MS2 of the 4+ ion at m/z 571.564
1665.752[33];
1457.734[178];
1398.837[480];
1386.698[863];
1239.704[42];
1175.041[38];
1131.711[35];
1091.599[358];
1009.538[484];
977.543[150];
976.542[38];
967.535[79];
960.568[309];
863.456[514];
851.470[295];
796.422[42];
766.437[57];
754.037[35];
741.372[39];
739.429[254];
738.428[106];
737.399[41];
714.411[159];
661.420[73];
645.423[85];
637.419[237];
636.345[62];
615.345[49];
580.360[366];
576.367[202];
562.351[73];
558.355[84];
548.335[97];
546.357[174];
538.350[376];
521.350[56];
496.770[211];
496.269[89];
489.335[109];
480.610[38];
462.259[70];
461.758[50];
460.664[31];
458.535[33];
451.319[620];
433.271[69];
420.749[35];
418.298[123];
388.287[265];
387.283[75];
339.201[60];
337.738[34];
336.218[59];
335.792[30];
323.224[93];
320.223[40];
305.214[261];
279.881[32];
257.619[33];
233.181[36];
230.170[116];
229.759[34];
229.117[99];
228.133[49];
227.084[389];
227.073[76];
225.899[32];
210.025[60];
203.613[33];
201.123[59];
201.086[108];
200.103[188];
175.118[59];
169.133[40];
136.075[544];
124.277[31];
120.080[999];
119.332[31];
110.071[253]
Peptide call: (+304.21)-FYVHASVYDAFVEK(+304.21)
How sure: 99%
Share of listed intensity explained: 45% | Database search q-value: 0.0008 | Precursor neutral mass: 2282.227 Da
Peak labels:
120.080: imm(F)
1386.698: b(9)
451.319: y(1)
136.075: imm(Y)
1009.538: b(6)
580.360: y(2)
851.470: b(4)
305.214: cleaved tag
110.071: imm(H)
1457.734: b(10)
714.411: b(3)
229.117: internal VE
496.269: b(6)-H2O 2+
661.420: y(3)-H2O
562.351: y(2)-H2O
636.345: b(8) 2+
201.123: internal VE-CO
461.758: b(5) 2+
615.345: b(2)

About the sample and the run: Protease used: trypsin. Spectra from Orbitrap Exploris 480. Where isotope peaks gave a fragment's charge, it was converted to its singly charged m/z.